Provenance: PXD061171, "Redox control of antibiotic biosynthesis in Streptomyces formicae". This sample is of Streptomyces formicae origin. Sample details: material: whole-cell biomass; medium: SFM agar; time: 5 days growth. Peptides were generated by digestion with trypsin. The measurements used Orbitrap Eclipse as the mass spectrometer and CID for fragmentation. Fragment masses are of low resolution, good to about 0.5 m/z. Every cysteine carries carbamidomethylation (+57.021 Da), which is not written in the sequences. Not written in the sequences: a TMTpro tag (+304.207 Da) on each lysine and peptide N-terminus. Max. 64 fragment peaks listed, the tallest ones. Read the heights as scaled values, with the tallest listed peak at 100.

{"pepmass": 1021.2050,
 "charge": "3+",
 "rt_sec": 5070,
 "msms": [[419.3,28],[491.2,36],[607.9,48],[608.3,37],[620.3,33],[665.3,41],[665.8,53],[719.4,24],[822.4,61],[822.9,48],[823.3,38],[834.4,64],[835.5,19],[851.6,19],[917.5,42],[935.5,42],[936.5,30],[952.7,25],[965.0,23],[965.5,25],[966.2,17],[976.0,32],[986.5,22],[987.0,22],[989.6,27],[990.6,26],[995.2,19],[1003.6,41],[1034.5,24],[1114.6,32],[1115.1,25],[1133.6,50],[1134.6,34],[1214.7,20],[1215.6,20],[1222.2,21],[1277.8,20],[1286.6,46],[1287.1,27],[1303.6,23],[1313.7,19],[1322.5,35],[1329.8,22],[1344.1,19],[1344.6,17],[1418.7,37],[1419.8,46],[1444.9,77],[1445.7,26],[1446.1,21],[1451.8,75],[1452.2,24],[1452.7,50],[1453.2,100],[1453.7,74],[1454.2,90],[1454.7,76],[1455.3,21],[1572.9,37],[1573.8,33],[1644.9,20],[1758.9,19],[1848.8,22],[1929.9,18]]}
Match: ADEVDTVVGLDAGADDYVTKPFR
Confidence in the match: 0.99
Calculated mass: 3060.5901 Da
Error: +1.0 ppm
Matched intensity: 40%
Backbone bonds with an ion: 16 of 22
Observed mass: 3060.593 Da
Order not fixed by the main ion series: G9-L10, G13-D15, Y17-V18, P21-R23
Explained peaks:
mz,ion
834.4,b_5
822.4,y_12(2+)
1133.6,b_8
607.9,y_7(2+)
1286.6,y_21(2+)
917.5,b_6-H2O
935.5,b_6
1572.9,y_11
1418.7,b_11
491.2,b_2
1322.5,b_20(2+)
1134.6,b_8 M+1
1573.8,y_11 M+1
620.3,b_3
1114.6,y_18(2+)
419.3,y_3
952.7,y_5
1034.5,b_7
719.4,b_4
965.0,y_15(2+)
1303.6,b_10
1329.8,y_8
1214.7,y_7
1758.9,y_13
835.5,b_5 M+1
851.6,y_4
1344.1,y_22(2+)